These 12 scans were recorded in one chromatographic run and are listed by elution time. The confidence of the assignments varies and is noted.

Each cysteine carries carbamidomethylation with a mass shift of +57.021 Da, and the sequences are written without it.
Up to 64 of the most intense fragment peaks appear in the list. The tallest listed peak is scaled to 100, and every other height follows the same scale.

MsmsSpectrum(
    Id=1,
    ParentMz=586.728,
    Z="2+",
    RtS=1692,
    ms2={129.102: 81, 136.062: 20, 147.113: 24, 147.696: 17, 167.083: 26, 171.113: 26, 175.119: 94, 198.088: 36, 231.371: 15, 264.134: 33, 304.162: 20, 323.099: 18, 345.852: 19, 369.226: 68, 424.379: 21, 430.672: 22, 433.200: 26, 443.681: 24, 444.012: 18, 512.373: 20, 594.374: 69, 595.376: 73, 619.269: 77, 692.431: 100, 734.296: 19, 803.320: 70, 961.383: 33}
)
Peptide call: LGTS[Phospho]DGEEER
P(correct): 98%
PTMs: phosphorylation on S4
Cleavages seen: 6 of 9
Protein's organism: Mus musculus
Peaks accounted for: 175.119 is y1+; 619.269 is y5+; 803.320 is y7-H3PO4+; 961.383 is y9-H3PO4+; 433.200 is y3+; 171.113 is b2+; 304.162 is y2+; 734.296 is y6+

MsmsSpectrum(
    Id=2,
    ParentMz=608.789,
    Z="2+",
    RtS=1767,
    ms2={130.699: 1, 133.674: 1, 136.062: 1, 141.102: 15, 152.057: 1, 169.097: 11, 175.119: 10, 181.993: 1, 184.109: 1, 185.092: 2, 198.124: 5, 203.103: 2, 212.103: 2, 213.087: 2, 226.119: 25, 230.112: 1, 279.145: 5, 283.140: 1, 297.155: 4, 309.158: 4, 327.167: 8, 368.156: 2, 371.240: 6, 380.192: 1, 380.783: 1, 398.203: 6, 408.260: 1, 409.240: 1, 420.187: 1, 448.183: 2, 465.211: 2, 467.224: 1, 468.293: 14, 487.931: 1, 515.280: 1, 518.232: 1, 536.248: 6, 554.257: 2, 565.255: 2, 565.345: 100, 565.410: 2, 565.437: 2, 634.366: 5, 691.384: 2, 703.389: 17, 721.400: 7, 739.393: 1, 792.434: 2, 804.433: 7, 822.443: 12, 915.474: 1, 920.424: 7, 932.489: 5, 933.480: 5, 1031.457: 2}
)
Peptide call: APQTSS[Phospho]PPPVR
P(correct): 95%
PTMs: phosphorylation on S6
Cleavages seen: 7 of 10
Protein's organism: Mus musculus
Peaks accounted for: 565.345 is y5+; 226.119 is internal PQ; 141.102 is a2+; 468.293 is y4+; 822.443 is y8-H3PO4+; 169.097 is b2+; 175.119 is y1+; 327.167 is internal PQT; 721.400 is y7-H3PO4+; 920.424 is y8+; 371.240 is y3+; 398.203 is b4+; 634.366 is y6-H3PO4+; 279.145 is b3-H2O+; 198.124 is internal PQ-CO; 297.155 is b3+; 309.158 is internal PQT-H2O; 1031.457 is y9-NH3+; 554.257 is b6-H3PO4+; 212.103 is internal QT-H2O; 467.224 is b5-H2O+; 380.192 is b4-H2O+; 230.112 is internal QT

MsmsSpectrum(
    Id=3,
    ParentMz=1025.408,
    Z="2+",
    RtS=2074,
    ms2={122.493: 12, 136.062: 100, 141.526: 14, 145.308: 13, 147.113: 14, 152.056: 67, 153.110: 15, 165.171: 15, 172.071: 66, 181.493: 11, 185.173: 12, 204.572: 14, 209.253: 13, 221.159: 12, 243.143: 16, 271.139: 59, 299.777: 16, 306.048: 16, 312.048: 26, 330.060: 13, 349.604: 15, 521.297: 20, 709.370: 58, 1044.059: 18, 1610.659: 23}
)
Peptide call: GNVAGDTEDEDS[Phospho]ASTSSSLK
P(correct): 60%
Lower-ranked matches: GNVAGDT[Phospho]EDEDSASTSSSLK - 25%
Protein's organism: Mus musculus
Peaks accounted for under the best match: 172.071 is b2+; 271.139 is b3+; 709.370 is y7+; 1610.659 is y16-H3PO4+; 521.297 is y5+; 243.143 is a3+; 147.113 is y1+

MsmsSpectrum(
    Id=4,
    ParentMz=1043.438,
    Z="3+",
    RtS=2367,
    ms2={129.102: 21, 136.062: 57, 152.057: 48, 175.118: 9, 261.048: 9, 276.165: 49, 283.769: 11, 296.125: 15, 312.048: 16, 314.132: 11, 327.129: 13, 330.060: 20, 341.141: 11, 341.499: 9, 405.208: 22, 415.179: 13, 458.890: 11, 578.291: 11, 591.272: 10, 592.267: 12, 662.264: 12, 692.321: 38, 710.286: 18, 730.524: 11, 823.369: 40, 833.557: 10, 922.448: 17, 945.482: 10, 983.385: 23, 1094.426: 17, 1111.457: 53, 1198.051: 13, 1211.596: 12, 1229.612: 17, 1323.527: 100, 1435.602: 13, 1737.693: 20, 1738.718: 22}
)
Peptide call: S[Phospho]QEM[Oxidation]VHLVNKEPSETPDQCMTADETR
P(correct): 99%
PTMs: phosphorylation on S1 and oxidation on M4
Cleavages seen: 10 of 25
Protein's organism: Mus musculus
Peaks accounted for: 1323.527 is y11+; 1111.457 is y9+; 276.165 is y2+; 823.369 is y7+; 692.321 is y6+; 983.385 is y8+; 405.208 is y3+; 1737.693 is y15+; 710.286 is b6-H3PO4+; 922.448 is b8-H3PO4+; 1094.426 is y9-NH3+; 296.125 is internal EPS-H2O; 327.129 is b3-H3PO4+; 415.179 is internal PSET; 662.264 is y11++; 314.132 is internal EPS; 591.272 is y5+; 175.118 is y1+

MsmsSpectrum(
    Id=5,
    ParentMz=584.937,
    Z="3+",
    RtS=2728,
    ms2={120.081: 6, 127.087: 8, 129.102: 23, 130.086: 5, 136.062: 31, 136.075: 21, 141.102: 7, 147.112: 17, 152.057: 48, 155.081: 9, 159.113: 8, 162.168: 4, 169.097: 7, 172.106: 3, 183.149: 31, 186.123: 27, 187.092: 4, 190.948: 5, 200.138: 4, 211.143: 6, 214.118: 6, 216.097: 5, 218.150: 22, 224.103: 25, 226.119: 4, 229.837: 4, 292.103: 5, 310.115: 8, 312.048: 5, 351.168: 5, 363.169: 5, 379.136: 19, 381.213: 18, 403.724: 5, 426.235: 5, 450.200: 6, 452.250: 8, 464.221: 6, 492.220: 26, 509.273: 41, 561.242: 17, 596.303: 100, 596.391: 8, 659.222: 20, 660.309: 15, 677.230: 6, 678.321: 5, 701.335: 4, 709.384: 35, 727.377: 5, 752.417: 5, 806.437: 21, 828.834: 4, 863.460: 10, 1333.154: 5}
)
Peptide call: GDHS[Phospho]ISVNGPLSGAYAK
P(correct): 95%
PTMs: phosphorylation on S4
Cleavages seen: 11 of 16
Protein's organism: Mus musculus
Peaks accounted for: 596.303 is y6+; 509.273 is y5+; 709.384 is y7+; 183.149 is internal PL-CO; 186.123 is internal VN-CO; 492.220 is b5-H3PO4+; 129.102 is y1-H2O+; 218.150 is y2+; 806.437 is y8+; 136.075 is imm Y; 659.222 is b6-H2O+; 379.136 is b4-H3PO4+; 381.213 is y3+; 147.112 is y1+; 863.460 is y9+; 155.081 is internal GP; 127.087 is internal GP-CO; 310.115 is b3+; 452.250 is y4+; 214.118 is internal VN; 211.143 is internal PL; 677.230 is b6+; 216.097 is internal SGA; 292.103 is b3-H2O+; 403.724 is y8++; 678.321 is b7-H3PO4+; 130.086 is y1-NH3+; 426.235 is internal PLSGA; 363.169 is internal GAYA; 200.138 is y2-H2O+

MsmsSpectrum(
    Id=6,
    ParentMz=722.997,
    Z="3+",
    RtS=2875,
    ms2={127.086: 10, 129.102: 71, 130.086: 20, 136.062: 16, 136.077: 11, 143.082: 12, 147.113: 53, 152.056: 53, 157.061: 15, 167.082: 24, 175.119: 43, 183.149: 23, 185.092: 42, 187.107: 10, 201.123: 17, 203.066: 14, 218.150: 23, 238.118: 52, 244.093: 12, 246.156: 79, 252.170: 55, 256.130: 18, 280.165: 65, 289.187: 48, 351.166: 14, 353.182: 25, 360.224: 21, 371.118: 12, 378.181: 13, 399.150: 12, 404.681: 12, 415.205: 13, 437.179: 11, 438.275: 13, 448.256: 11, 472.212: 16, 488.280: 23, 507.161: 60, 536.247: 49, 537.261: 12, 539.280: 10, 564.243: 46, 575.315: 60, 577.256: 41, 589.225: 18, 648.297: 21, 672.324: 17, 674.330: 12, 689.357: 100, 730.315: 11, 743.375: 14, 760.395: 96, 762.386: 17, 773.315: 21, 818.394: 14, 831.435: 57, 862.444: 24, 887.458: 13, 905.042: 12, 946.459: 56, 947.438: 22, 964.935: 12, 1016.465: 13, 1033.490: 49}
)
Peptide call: VSS[Phospho]PLPSPSAMSDAANSQAAAK
P(correct): 80%
Lower-ranked matches: VSSPLPS[Phospho]PSAMSDAANSQAAAK - 10%
Protein's organism: Mus musculus
Peaks accounted for under the best match: 689.357 is y7+; 760.395 is y8+; 129.102 is y1-H2O+; 575.315 is y6+; 831.435 is y9+; 946.459 is y10+; 147.113 is y1+; 1033.490 is y11+; 536.247 is a5+; 289.187 is y3+; 564.243 is b5+; 185.092 is internal PS; 353.182 is b4-H3PO4+; 167.082 is internal PS-H2O; 218.150 is y2+; 488.280 is y5+; 360.224 is y4+; 130.086 is y1-NH3+; 256.130 is b3-H3PO4+; 589.225 is internal PSAMSD; 201.123 is y2-NH3+; 203.066 is internal SD; 743.375 is y8-NH3+; 1016.465 is y11-NH3+; 143.082 is internal AA; 730.315 is b7-H2O+; 187.107 is b2+

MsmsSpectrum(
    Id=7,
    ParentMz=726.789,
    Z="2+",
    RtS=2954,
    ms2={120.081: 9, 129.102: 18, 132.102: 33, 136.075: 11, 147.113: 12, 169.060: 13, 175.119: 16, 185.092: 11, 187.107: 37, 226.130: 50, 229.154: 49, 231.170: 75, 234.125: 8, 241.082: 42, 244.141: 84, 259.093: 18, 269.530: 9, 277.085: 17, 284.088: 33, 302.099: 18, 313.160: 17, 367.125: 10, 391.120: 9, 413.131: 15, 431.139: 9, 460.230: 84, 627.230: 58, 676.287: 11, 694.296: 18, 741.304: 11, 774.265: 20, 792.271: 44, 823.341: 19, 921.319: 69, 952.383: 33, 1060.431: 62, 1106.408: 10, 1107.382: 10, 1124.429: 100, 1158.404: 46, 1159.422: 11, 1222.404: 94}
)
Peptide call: RS[Phospho]SFSM[Oxidation]EEGDVL
P(correct): 55%
Lower-ranked matches: RSS[Phospho]FSM[Oxidation]EEGDVL - 40%
Protein's organism: Mus musculus
Peaks accounted for under the best match: 1124.429 is b10-H3PO4+; 1222.404 is b10+; 460.230 is b4-H3PO4+; 231.170 is y2+; 921.319 is b7+; 627.230 is b5-H2O+; 226.130 is b2-H3PO4+; 1158.404 is b10-CH4SO+; 792.271 is b6+; 241.082 is internal EE-H2O; 284.088 is internal EGD-H2O; 132.102 is y1+; 952.383 is b8-H3PO4+; 774.265 is b6-H2O+; 823.341 is b7-H3PO4+; 259.093 is internal EE; 302.099 is internal EGD; 694.296 is b6-H3PO4+; 313.160 is b3-H3PO4+; 277.085 is internal M[Oxidation]E; 1107.382 is b9+; 431.139 is internal EEGD; 120.081 is imm F

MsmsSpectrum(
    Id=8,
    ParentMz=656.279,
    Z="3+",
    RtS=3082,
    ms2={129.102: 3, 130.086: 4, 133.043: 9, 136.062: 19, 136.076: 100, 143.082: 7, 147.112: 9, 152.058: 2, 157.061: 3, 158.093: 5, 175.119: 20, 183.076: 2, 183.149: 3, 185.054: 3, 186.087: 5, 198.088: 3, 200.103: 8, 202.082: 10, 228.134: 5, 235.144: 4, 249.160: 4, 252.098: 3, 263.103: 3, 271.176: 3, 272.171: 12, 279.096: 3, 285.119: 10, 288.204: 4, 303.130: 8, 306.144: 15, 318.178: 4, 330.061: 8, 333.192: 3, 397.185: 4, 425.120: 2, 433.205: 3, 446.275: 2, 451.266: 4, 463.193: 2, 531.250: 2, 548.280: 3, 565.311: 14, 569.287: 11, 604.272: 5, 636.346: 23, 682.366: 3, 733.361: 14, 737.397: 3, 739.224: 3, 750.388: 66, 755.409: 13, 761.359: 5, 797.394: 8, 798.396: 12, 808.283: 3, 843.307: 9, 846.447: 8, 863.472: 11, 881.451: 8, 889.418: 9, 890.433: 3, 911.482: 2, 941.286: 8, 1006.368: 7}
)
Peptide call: AQS[Phospho]QEDSDYINANYIR
P(correct): 80%
Lower-ranked matches: AQSQEDS[Phospho]DYINANYIR - 20%
Protein's organism: Mus musculus
Peaks accounted for under the best match: 136.076 is imm Y; 750.388 is y6+; 636.346 is y5+; 175.119 is y1+; 565.311 is y4+; 733.361 is y6-NH3+; 863.472 is y7+; 843.307 is b8-H3PO4+; 200.103 is b2+; 846.447 is y7-NH3+; 941.286 is b8+; 1006.368 is b9-H3PO4+; 158.093 is y1-NH3+; 186.087 is internal NA; 228.134 is internal IN; 397.185 is b4-H3PO4+; 451.266 is y3+; 288.204 is y2+; 548.280 is y4-NH3+; 271.176 is y2-NH3+; 739.224 is b6+; 279.096 is internal DY; 183.076 is b2-NH3+; 463.193 is internal NANY

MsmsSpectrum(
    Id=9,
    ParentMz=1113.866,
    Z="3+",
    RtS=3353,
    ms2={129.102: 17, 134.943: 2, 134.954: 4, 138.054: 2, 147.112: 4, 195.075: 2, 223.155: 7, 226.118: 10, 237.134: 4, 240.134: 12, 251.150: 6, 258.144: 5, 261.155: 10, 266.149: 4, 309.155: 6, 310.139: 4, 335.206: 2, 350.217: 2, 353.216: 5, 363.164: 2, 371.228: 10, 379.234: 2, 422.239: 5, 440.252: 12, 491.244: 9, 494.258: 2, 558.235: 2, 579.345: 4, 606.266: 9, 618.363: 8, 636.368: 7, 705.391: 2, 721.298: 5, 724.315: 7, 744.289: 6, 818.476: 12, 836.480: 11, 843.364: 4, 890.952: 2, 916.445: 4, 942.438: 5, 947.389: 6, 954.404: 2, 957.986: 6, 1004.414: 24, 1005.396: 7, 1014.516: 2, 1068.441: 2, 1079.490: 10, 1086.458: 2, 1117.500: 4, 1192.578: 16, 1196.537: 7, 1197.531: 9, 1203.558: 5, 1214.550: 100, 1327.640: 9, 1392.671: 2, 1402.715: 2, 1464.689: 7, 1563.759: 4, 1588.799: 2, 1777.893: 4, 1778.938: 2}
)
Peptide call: EKISPVS[Phospho]LPQCATGEVVHIPIGPEDDTENK
P(correct): 55%
Lower-ranked matches: EKIS[Phospho]PVSLPQCATGEVVHIPIGPEDDTENK - 40%
Protein's organism: Mus musculus
Peaks accounted for under the best match: 1214.550 is y11+; 1004.414 is y9+; 129.102 is y1-H2O+; 240.134 is b2-H2O+; 440.252 is b4-H2O+; 836.480 is b8-H3PO4+; 261.155 is y2+; 371.228 is b3+; 226.118 is internal PQ; 1327.640 is y12+; 606.266 is y5+; 491.244 is y4+; 1197.531 is y11-NH3+; 636.368 is b6-H2O+; 1464.689 is y13+; 1196.537 is y11-H2O+; 223.155 is internal HI-CO; 957.986 is b18-H3PO4++; 251.150 is internal HI; 947.389 is y8+; 258.144 is b2+; 721.298 is y6+; 1203.558 is y22++; 353.216 is b3-H2O+; 1117.500 is y10+; 237.134 is internal VH; 147.112 is y1+; 916.445 is b8-H2O+; 1563.759 is y14+; 1392.671 is y26-H3PO4++; 494.258 is internal PIGPE; 350.217 is internal VHI; 558.235 is internal PQCAT

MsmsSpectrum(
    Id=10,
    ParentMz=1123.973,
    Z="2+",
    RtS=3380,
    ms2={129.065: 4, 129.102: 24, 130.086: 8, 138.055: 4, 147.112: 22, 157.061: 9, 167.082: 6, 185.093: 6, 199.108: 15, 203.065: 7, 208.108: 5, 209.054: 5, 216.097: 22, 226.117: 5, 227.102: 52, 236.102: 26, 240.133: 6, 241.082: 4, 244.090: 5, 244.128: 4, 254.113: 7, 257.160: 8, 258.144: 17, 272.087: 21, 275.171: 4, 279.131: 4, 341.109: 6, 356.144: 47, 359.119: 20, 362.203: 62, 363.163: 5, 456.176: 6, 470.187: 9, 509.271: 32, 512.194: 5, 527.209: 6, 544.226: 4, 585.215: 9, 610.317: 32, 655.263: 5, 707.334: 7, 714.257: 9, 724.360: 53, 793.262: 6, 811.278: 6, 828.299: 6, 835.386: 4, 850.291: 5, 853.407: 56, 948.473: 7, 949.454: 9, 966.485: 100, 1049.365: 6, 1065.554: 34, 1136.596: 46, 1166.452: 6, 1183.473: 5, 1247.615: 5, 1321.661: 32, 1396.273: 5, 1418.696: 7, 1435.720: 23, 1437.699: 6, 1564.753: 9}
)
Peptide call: SDSS[Phospho]PEENGQAVLENTFSQK
P(correct): 70%
Lower-ranked matches: SDS[Phospho]SPEENGQAVLENTFSQK - 30%
Protein's organism: Mus musculus
Peaks accounted for under the best match: 966.485 is y8+; 362.203 is y3+; 853.407 is y7+; 724.360 is y6+; 227.102 is internal PE; 356.144 is internal PEE; 1136.596 is y10+; 1065.554 is y9+; 509.271 is y4+; 1321.661 is y12+; 610.317 is y5+; 129.102 is y1-H2O+; 1435.720 is y13+; 216.097 is internal NT; 147.112 is y1+; 272.087 is b3-H2O+; 359.119 is b4-H3PO4+; 258.144 is y2-NH3+; 199.108 is internal PE-CO; 585.215 is b6-H3PO4+; 714.257 is b7-H3PO4+; 1564.753 is y14+; 949.454 is y8-NH3+; 470.187 is internal PEEN; 257.160 is y2-H2O+; 130.086 is y1-NH3+; 203.065 is b2+; 707.334 is y6-NH3+; 1418.696 is y13-NH3+; 948.473 is y8-H2O+; 828.299 is b8-H3PO4+; 527.209 is internal PEENG; 1247.615 is y11-NH3+; 363.163 is internal NTF; 1183.473 is b12-H3PO4+; 244.090 is internal EN; 655.263 is internal PEENGQ; 835.386 is y7-H2O+; 275.171 is y2+

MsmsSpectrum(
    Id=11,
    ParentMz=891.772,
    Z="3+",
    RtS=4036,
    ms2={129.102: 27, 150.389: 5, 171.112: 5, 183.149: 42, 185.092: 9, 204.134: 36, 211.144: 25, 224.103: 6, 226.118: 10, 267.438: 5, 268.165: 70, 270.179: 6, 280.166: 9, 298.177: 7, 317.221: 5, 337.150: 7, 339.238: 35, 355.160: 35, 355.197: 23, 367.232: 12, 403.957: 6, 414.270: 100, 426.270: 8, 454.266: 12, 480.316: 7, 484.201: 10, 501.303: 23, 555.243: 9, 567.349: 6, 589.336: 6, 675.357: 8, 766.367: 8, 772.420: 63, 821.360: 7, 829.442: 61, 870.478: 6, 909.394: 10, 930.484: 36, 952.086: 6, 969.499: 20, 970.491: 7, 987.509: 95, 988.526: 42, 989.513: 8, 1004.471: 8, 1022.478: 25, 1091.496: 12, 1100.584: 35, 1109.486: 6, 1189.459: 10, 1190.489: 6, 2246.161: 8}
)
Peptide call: SPST[Phospho]PQEEAISPLGVLGTGPSSSPLGK
P(correct): 40%
Lower-ranked matches: SPS[Phospho]TPQEEAISPLGVLGTGPSSSPLGK - 30%; S[Phospho]PSTPQEEAISPLGVLGTGPSSSPLGK - 15%; SPSTPQEEAIS[Phospho]PLGVLGTGPSSSPLGK - 10%
Protein's organism: Mus musculus
Peaks accounted for under the best match: 414.270 is y4+; 987.509 is y11+; 268.165 is internal PLG; 772.420 is y8+; 829.442 is y9+; 183.149 is internal PL-CO; 204.134 is y2+; 930.484 is y10+; 355.160 is b4-H3PO4+; 1100.584 is y12+; 129.102 is y1-H2O+; 1022.478 is b10-H3PO4+; 211.144 is internal PL; 501.303 is y5+; 355.197 is internal SPLG; 969.499 is y11-H2O+; 367.232 is internal PLGV; 909.394 is b9-H3PO4+; 484.201 is internal PQEE; 226.118 is internal PQ; 185.092 is b2+; 555.243 is internal PQEEA; 280.166 is internal ISP-H2O; 970.491 is y11-NH3+; 480.316 is internal PLGVL; 298.177 is internal ISP; 270.179 is internal LGV; 317.221 is y3+; 171.112 is internal LG

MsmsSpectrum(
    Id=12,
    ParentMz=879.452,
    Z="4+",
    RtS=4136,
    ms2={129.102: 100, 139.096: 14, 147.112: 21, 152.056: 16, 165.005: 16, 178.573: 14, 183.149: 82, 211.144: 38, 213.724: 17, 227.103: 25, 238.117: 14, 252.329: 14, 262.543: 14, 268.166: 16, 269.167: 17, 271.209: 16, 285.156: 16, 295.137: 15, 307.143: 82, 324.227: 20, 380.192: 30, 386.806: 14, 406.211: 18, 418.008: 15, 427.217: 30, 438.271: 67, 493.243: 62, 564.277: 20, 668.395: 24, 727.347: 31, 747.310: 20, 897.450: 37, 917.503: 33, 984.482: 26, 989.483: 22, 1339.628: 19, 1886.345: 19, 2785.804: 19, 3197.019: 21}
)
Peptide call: KLPLTDPGPQS[Phospho]LPLLLSPTQEGPASGLYASVCK
P(correct): 50%
Lower-ranked matches: KLPLTDPGPQSLPLLLS[Phospho]PTQEGPASGLYASVCK - 35%
Protein's organism: Mus musculus
Peaks accounted for under the best match: 129.102 is y1-H2O+; 307.143 is y2+; 493.243 is y4+; 897.450 is y8+; 917.503 is b17-NH3++; 727.347 is y6+; 427.217 is internal PLTD; 380.192 is internal PGPQ; 984.482 is y9+; 668.395 is b6+; 989.483 is y19++; 147.112 is y1+; 324.227 is internal LPL; 564.277 is y5+; 406.211 is y3+; 238.117 is y4-H2O++

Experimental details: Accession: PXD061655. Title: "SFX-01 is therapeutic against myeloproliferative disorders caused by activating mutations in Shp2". Sample from Mus musculus. Recorded for this sample: material: CD11b+ myeloid bone marrow cells; genotype: Ptpn11 D61G heterozygous; time: 2 h; medium: serum-free medium; extract: TiO2-enriched phosphopeptides. Peptides were generated by digestion with trypsin. The instrument was Q Exactive.